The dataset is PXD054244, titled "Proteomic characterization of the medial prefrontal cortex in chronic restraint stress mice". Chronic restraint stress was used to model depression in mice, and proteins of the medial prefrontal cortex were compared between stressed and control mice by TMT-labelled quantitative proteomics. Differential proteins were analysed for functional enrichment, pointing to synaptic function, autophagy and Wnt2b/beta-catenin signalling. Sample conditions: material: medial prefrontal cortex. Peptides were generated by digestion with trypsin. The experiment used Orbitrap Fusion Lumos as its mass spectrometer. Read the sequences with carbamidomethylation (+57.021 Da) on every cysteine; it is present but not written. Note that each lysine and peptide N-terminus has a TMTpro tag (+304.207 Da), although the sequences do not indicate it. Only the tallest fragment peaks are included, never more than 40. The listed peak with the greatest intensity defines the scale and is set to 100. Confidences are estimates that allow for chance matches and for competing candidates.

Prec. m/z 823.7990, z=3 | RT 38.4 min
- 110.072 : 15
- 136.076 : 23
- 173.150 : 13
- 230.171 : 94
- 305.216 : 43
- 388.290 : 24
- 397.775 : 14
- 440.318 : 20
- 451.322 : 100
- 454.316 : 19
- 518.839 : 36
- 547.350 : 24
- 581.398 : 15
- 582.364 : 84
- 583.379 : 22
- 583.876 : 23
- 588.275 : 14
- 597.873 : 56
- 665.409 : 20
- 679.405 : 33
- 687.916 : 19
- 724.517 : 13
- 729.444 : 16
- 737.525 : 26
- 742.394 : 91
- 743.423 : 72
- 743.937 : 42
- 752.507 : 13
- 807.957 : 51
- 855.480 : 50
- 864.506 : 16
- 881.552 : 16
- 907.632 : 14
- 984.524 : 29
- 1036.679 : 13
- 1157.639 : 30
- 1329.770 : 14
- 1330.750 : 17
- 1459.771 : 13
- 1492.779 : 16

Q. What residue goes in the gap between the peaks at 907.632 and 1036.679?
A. Gap: 129.047 | Match: glutamate (E) | Residue mass: 129.043

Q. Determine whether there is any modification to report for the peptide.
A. None to report.

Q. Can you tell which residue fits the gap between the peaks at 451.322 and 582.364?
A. The spacing of 131.042 matches methionine (M), whose residue mass is 131.040.

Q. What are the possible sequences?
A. KGIEGTYQELCMK
ID confidence: confident, 99%
Next best: nothing close

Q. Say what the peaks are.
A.
mz,ion
451.322,y1 +K
582.364,y2 +M
742.394,y3 +C
855.480,y4 +L
984.524,y5 +E
737.525,b1 +K
397.775,b2^2+ +G
907.632,b3 +I
454.316,b3^2+
1036.679,b4 +E
518.839,b4^2+
547.350,b5^2+ +G
597.873,b6^2+ +T
679.405,b7^2+ +Y
807.957,b9^2+ +QE
864.506,b10^2+ +L
136.076,Imm-Y
305.216,cleaved tag

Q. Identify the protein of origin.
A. Long-chain-fatty-acid--CoA ligase 6 (Acsl6, Q91WC3), residues 615 to 627.